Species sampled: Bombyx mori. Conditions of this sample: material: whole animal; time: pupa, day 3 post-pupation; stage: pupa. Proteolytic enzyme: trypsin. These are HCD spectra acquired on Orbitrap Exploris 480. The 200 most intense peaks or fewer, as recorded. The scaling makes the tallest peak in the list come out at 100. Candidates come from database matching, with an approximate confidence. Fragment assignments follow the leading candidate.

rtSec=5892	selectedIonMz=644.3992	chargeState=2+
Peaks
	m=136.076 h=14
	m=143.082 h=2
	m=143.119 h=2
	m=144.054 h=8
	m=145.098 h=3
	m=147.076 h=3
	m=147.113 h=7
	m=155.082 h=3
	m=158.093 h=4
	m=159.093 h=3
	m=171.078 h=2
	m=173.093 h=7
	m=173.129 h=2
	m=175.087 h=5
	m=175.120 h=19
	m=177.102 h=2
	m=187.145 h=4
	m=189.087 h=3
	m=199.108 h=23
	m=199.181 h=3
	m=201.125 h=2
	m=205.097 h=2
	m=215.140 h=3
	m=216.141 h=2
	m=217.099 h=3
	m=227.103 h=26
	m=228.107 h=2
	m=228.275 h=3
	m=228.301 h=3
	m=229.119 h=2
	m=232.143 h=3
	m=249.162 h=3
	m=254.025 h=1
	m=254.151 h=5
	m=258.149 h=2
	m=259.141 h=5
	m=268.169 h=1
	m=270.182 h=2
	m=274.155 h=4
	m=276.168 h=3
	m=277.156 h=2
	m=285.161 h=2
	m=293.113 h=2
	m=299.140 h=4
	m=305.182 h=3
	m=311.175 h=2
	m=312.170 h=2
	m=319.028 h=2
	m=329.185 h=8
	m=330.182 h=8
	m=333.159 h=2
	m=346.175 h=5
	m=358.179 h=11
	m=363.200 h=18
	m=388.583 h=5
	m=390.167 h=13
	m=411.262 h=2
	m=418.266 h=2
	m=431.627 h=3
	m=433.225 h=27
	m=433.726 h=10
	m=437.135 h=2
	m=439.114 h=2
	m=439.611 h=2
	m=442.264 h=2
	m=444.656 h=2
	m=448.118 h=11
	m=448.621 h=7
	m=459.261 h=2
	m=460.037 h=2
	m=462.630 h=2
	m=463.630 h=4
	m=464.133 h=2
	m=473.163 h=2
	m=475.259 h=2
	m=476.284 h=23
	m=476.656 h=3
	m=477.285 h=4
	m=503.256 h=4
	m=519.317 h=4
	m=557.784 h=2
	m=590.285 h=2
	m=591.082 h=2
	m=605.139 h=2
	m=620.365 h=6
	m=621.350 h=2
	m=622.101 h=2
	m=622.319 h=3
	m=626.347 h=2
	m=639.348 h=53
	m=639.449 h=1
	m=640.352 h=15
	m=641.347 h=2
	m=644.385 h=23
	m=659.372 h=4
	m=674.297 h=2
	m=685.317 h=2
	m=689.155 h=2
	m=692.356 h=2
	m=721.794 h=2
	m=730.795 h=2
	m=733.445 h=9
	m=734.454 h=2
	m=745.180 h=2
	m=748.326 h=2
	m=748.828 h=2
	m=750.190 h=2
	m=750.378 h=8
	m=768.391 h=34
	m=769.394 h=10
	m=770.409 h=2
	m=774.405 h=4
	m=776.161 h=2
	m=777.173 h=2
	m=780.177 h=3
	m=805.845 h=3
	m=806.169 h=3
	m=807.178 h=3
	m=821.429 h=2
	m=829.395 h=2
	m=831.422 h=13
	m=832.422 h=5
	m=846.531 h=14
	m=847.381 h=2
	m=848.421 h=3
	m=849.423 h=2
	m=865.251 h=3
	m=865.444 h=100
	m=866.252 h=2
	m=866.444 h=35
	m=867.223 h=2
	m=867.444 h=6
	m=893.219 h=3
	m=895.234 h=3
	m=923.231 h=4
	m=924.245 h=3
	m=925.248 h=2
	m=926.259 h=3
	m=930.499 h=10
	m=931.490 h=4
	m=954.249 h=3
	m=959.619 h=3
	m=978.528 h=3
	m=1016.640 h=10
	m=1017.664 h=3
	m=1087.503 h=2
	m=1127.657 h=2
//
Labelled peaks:
a2+ 145.098
y1+ 147.113
b2-H2O+ 155.082
b2+ 173.093
b3-H2O+ 254.151
y3+ 305.182
b4-H2O+ 311.175
b4+ 329.185
y4+ 418.266
b5+ 442.264
y5+ 519.317
y6+ 620.365
y7+ 733.445
y7+ iso1 734.454
y8+ 846.531
y9+ 959.619
y10+ 1016.640
Call: ATVGIIITTIASK
Confidence in the match: probable
Calculated monoisotopic mass: 1286.7810 Da
Precursor error: +2.2 ppm
Explained intensity: 10%
Cleavages seen: 10 of 12
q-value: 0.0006
Order not fixed by the main ion series: A1-T2, A11-S12